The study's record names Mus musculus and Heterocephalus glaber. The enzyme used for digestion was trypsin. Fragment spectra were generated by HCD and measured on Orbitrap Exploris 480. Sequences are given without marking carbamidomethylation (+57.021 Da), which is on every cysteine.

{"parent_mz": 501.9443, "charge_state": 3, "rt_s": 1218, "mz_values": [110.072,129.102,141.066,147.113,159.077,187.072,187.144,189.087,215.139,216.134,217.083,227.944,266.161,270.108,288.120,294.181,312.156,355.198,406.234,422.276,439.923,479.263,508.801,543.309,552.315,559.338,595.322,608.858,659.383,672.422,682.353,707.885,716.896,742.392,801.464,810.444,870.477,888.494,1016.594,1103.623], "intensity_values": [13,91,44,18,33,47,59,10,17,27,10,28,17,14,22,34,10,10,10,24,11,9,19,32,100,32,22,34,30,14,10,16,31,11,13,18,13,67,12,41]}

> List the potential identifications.
ADTISKSELHKFK, 99%

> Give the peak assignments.
110.072 imm H, 129.102 y1-H2O, 147.113 y1, 159.077 a2, 187.072 b2, 187.144 internal TI-CO, 189.087 internal DT-CO, 215.139 internal TI, 216.134 internal SK, 217.083 internal DT, 266.161 internal HK, 270.108 b3-H2O, 288.120 b3, 294.181 y2, 422.276 y3, 439.923 y11+++, 508.801 y8++, 543.309 y9-H2O++, 552.315 y9++, 559.338 y4, 608.858 y10++, 659.383 y11++, 672.422 y5, 707.885 y12-H2O++, 716.896 y12++, 801.464 y6, 870.477 y7-H2O, 888.494 y7, 1016.594 y8, 1103.623 y9